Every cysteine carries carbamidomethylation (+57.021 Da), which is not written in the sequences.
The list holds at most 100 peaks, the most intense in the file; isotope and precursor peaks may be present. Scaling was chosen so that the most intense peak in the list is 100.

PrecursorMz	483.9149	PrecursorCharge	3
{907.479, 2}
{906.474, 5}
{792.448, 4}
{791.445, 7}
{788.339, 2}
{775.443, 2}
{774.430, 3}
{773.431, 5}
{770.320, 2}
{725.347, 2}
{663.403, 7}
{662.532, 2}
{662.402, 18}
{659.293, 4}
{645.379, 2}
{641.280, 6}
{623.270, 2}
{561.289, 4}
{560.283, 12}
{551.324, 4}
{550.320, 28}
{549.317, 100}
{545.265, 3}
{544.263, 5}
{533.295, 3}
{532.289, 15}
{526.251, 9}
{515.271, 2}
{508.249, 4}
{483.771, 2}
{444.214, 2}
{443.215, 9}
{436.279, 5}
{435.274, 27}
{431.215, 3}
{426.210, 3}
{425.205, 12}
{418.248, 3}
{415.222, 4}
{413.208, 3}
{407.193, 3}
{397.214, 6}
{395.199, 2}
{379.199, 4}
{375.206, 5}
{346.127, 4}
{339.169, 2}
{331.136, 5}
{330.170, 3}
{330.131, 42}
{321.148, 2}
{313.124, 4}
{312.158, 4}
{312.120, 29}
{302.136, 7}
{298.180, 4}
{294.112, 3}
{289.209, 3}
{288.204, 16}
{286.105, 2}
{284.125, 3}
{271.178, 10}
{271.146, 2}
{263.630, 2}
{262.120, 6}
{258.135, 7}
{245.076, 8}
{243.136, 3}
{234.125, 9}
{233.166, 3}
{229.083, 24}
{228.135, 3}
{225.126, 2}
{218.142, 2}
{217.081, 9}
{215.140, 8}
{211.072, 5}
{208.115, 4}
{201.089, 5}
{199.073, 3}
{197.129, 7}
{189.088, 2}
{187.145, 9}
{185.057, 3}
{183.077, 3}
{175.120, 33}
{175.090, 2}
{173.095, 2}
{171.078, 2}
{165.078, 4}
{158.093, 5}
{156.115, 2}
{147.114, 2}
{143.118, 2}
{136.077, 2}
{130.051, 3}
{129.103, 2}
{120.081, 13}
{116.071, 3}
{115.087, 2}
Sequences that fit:
1) (ac)-ADTLTDEINFLR, probability 90%
Modifications: acetylation on the N-terminus
Chemical formula: C63H100N16O23
Monoisotopic mass: 1448.7147 Da
Explained intensity: 83%
Bonds covered: 10 of 11
Residues the ladder does not order: A1-D2
Interpreted peaks:
120.081: imm F
158.093: y(1)-NH3
175.120: y(1)
187.145: int(TL-CO)
189.088: int(DT-CO)
197.129: int(TL-H2O)
199.073: int(DT-H2O)
201.089: a(2)
211.072: b(2)-H2O
215.140: int(TL)
217.081: int(DT)
218.142: y(3)++
225.126: int(EI-H2O)
228.135: int(IN)
229.083: b(2)
234.125: int(NF-CO)
243.136: int(EI)
245.076: int(DE)
262.120: int(NF)
271.178: y(2)-NH3
288.204: y(2)
289.209: y(2) 13C
302.136: a(3)
312.120: b(3)-H2O
312.158: int(DTL-H2O)
313.124: b(3)-H2O 13C
330.131: b(3)
330.170: int(DTL)
331.136: b(3) 13C
346.127: int(TDE)
375.206: int(INF)
415.222: a(4)
418.248: y(3)-NH3
425.205: b(4)-H2O
426.210: b(4)-H2O 13C
431.215: int(DTLT)
435.274: y(3)
436.279: y(3) 13C
443.215: b(4)
444.214: b(4) 13C
526.251: b(5)-H2O
532.289: y(4)-NH3
533.295: y(4)-NH3 13C
544.263: b(5)
545.265: b(5) 13C
549.317: y(4)
550.320: y(4) 13C
551.324: y(4) 13C2
641.280: b(6)-H2O
645.379: y(5)-NH3
659.293: b(6)
662.402: y(5)
663.403: y(5) 13C
770.320: b(7)-H2O
773.431: y(6)-H2O
774.430: y(6)-H2O 13C
788.339: b(7)
791.445: y(6)
792.448: y(6) 13C
906.474: y(7)
907.479: y(7) 13C

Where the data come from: Species sampled: Homo sapiens. Sample details: material: integrin adhesion complexes from keratinocytes; time: 72 h culture; extract: DTBP-crosslinked integrin adhesion complex isolation, in-gel trypsin digestion. enzyme=trypsin. Which instrument? Q Exactive HF.